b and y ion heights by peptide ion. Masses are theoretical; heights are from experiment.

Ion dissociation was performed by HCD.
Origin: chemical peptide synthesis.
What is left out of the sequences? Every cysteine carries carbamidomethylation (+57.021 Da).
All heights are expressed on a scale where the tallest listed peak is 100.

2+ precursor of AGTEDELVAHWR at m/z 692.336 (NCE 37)
129.066 8 b2
175.119 34 y1
230.114 18 b3
359.156 4 b4
361.198 40 y2
391.227 1 y6²⁺
455.748 1 y7²⁺
474.183 4 b5
498.257 42 y3
513.262 2 y8²⁺
569.294 100 y4
577.783 2 y9²⁺
603.226 3 b6
628.307 1 y10²⁺
656.818 1 y11²⁺
668.363 80 y5
716.310 2 b7
781.447 50 y6
910.489 37 y7
1025.516 48 y8
1154.559 15 y9
1255.607 2 y10
1312.628 1 y11

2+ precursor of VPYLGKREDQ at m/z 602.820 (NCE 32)
147.076 6 y1
197.128 11 b2
360.192 6 b3
423.227 5 y7²⁺
473.276 3 b4
504.759 13 y8²⁺
529.785 7 b9²⁺
530.297 3 b5
547.247 3 y4
553.285 100 y9²⁺
675.342 4 y5
732.363 34 y6
845.448 35 y7
1008.511 29 y8
1058.563 2 b9
1105.564 8 y9

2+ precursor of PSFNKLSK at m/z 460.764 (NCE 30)
147.113 26 y1
185.092 32 b2
234.145 24 y2
332.160 2 b3
347.229 9 y3
368.721 3 y6²⁺
412.237 15 y7²⁺
446.203 5 b4
475.324 7 y4
574.298 11 b5
589.367 15 y5
687.382 9 b6
736.435 48 y6
774.414 8 b7
823.467 100 y7

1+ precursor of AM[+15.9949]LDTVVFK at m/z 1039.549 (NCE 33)
147.113 22 y1
219.080 81 b2
294.181 62 y2
332.164 31 b3
393.250 100 y3
447.191 64 b4
492.318 46 y4
548.238 61 b5
593.366 65 y5
647.307 67 b6
708.393 23 y6
746.375 21 b7
821.477 18 y7
893.444 4 b8
968.512 2 y8

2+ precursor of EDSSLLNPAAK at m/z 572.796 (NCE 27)
147.113 7 y1
218.150 8 y2
245.077 17 b2
289.187 2 y3
332.109 4 b3
363.729 3 y7²⁺
386.240 52 y4
407.245 2 y8²⁺
419.141 3 b4
450.761 2 y9²⁺
500.283 56 y5
532.225 4 b5
613.367 100 y6
645.309 2 b6
726.451 36 y7
813.483 18 y8
900.515 23 y9
1015.542 3 y10